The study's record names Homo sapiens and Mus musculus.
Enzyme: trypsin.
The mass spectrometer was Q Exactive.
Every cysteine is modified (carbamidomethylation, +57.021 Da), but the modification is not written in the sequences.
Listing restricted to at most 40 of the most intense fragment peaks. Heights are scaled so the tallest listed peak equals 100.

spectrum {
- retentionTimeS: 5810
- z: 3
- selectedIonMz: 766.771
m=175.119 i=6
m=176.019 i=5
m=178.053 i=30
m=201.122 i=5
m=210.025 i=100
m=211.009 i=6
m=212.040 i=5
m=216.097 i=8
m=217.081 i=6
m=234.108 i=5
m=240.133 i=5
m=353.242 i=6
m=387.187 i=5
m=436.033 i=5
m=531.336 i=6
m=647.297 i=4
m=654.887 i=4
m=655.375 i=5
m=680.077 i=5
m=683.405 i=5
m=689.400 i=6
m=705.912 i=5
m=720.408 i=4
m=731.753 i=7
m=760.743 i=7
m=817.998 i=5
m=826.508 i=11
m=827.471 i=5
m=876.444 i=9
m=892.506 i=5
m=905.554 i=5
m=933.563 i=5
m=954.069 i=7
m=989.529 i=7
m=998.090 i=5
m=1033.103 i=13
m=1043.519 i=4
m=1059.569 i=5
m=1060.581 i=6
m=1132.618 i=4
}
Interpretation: KIRPLPPMKSYVKLPSASAQS
Confidence: probable
Elemental formula: C104H176N28O28S | Calculated mass: 2297.2930 Da | Explained intensity: 23% | Backbone bonds with an ion: 7 of 20 | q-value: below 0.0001 | Protein match: Large ribosomal subunit protein uL2m (MRPL2, Q5T653) | Position in protein: 285-305
Ions assigned: 234.108 y(2), 647.297 y(7), 353.242 b(6)^2, 933.563 b(8), 531.336 b(9)^2, 705.912 b(12)^2, 826.508 b(14)^2, 954.069 b(17)^2, 1033.103 b(19)^2, 216.097 y(2)-H2O, 217.081 y(2)-NH3, 817.998 b(14)-NH3^2